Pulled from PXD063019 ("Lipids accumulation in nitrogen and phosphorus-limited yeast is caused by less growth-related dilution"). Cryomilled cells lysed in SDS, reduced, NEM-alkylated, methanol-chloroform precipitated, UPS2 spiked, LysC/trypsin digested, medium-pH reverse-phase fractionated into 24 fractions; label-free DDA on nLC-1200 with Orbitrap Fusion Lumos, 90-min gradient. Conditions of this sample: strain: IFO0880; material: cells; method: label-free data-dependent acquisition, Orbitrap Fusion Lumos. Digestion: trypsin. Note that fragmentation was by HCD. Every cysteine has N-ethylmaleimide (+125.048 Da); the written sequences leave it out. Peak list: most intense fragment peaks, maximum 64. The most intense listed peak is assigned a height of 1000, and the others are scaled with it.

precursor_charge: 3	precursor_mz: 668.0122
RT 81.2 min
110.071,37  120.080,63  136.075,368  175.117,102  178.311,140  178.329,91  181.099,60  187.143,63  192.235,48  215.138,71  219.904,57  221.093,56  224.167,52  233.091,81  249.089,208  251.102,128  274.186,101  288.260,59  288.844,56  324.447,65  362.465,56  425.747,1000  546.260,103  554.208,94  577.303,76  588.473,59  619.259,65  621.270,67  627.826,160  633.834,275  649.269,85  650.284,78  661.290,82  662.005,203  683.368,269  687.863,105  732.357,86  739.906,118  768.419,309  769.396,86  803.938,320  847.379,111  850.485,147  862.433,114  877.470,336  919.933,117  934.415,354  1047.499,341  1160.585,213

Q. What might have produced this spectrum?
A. M(+15.99)TFAGLVGMLDPPRPEVR
Posterior probability: 0.99

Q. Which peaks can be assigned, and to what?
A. 120.080 is immonium F, 175.117 is y1, 221.093 is a2, 249.089 is b2, 274.186 is y2, 425.747 is y7 2+, 577.303 is PPRPE internal, 633.834 is y11 2+, 662.005 is prec-H2O 3+, 683.368 is y12 2+, 739.906 is y13 2+, 768.419 is y14 2+, 803.938 is y15 2+, 850.485 is y7, 877.470 is y16 2+
Probably mixed in: YDGEYTIILSDWYHAR [z=3] - 732.357 is y5, 847.379 is y6, 934.415 is y7, 1047.499 is y8, 1160.585 is y9